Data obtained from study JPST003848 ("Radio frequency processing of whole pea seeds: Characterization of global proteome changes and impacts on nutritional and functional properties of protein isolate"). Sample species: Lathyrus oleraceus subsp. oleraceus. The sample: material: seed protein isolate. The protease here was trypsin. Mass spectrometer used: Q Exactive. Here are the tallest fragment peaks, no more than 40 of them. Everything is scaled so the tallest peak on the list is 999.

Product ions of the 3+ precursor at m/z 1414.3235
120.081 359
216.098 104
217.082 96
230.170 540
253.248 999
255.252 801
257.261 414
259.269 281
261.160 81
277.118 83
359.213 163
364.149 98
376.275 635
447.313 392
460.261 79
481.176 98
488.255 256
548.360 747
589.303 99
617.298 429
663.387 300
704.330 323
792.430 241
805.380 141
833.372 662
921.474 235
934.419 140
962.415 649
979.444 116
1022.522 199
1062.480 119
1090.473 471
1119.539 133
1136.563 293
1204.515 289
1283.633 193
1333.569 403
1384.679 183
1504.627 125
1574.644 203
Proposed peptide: [TMT6plex]-EEESEEQNEGNSVLSGFSSEFLAQTFNTEEDTAK[TMT6plex] [0.99]
PTMs: a TMT 6/10/11-plex tag on the N-terminus and a TMT 6/10/11-plex tag on K34
Formula: C174[13C]8H276N42[15N]2O72
Precursor mass error: -0.2 ppm
Explained intensity: 76%
Termini: one end was not made by the enzyme
Residues whose order the peaks leave open: G10-N11, S12-Q24
What each peak is: imm F (120.081), internal-NT (216.098), internal-ES (217.082), tag ion (230.170), internal-FL (261.160), internal-EF (277.118), b1 (359.213), internal-SEF (364.149), y1 (376.275), y2 (447.313), a2 (460.261), b2 (488.255), y3 (548.360), a3 (589.303), b3 (617.298), y4 (663.387), b4 (704.330), y5 (792.430), a5 (805.380), b5 (833.372), y6 (921.474), a6 (934.419), b6 (962.415), y7 (1022.522), a7 (1062.480), b7 (1090.473), y8-NH3 (1119.539), y8 (1136.563), b8 (1204.515), y9 (1283.633), b9 (1333.569), y10 (1384.679), b11 (1504.627)